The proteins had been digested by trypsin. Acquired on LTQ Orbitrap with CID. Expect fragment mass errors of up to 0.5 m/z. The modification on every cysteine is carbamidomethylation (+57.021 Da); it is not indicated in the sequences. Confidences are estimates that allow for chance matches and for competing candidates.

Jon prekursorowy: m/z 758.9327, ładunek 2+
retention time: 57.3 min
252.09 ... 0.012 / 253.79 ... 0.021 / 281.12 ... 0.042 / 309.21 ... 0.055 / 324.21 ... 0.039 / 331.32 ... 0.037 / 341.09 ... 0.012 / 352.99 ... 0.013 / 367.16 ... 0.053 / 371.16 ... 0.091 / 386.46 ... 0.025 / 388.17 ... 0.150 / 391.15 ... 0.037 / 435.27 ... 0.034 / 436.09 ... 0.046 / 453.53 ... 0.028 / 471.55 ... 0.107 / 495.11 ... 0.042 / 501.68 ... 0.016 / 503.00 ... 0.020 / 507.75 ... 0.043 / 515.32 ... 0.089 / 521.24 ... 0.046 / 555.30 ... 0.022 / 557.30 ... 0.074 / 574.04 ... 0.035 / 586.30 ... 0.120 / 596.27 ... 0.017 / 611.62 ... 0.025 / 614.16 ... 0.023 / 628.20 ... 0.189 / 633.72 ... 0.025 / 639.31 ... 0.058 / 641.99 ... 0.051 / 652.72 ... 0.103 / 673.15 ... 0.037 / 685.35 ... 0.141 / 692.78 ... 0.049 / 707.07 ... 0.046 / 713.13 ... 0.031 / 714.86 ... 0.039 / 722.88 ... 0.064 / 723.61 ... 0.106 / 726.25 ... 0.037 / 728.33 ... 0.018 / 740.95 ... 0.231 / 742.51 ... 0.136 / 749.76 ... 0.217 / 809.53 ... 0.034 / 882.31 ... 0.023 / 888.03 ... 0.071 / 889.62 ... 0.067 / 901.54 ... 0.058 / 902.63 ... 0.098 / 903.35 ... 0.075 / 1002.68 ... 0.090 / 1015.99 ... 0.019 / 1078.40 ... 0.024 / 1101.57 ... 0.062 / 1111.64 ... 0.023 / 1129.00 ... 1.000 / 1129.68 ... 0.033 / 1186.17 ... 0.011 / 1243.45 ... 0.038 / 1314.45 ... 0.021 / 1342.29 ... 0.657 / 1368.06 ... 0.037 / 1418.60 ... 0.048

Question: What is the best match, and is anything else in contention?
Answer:
1) GAASDIIFQLLGGVR (confidence 99%)

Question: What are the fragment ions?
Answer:
331.32: y(3)
388.17: y(4)
742.51: y(7)
889.62: y(8)
1002.68: y(9)
515.32: b(6)
628.20: b(7)
903.35: b(9)
1129.68: b(11)
371.16: y(4)-17
1111.64: b(11)-18
749.76: parent-18(2+)

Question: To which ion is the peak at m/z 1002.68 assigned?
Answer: Ion: y(9). m/z: 1002.68. Corresponds to the last 9 residues (IFQLLGGVR), charge 1+.

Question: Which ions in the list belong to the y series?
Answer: y3, y4, y7, y8 and y9.